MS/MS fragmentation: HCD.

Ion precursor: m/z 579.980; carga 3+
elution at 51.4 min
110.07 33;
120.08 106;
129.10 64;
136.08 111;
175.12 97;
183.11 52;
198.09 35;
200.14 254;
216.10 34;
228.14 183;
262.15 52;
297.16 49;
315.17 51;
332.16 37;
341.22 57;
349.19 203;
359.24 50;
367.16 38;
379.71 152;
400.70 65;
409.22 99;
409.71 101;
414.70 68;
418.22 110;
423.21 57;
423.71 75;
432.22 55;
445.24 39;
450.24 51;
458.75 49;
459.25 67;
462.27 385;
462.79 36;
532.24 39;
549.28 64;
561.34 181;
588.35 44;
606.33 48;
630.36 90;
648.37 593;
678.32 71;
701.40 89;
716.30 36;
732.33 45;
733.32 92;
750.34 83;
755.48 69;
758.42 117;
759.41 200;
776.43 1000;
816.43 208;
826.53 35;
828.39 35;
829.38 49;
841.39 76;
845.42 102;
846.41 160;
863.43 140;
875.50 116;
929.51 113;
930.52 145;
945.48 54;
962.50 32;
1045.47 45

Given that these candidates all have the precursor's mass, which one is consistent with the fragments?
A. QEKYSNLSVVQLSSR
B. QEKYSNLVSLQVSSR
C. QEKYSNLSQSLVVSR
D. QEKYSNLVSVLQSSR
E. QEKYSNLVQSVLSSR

E, QEKYSNLVQSVLSSR.

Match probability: 99%
Interpreted peaks:
* 175.12 = y1
* 262.15 = y2
* 349.19 = y3
* 462.27 = y4
* 561.34 = y5
* 648.37 = y6
* 776.43 = y7
* 875.50 = y8
* 750.34 = b6
* 863.43 = b7
* 432.22 = b7++
* 962.50 = b8
* 332.16 = y3-NH3
* 445.24 = y4-NH3
* 630.36 = y6-H2O
* 758.42 = y7-H2O
* 759.41 = y7-NH3
* 379.71 = y7-H2O++
* 532.24 = b4-NH3
* 733.32 = b6-NH3
* 367.16 = b6-NH3++
* 845.42 = b7-H2O
* 846.41 = b7-NH3
* 423.21 = b7-H2O++
* 423.71 = b7-NH3++
* 945.48 = b8-NH3
* 198.09 = int. QS-H2O
* 200.14 = int. NL-CO
* 216.10 = int. QS
* 228.14 = int. NL
* 297.16 = int. SNL-H2O
* 315.17 = int. SNL
* 341.22 = int. LVQ
* 136.08 = immonium Y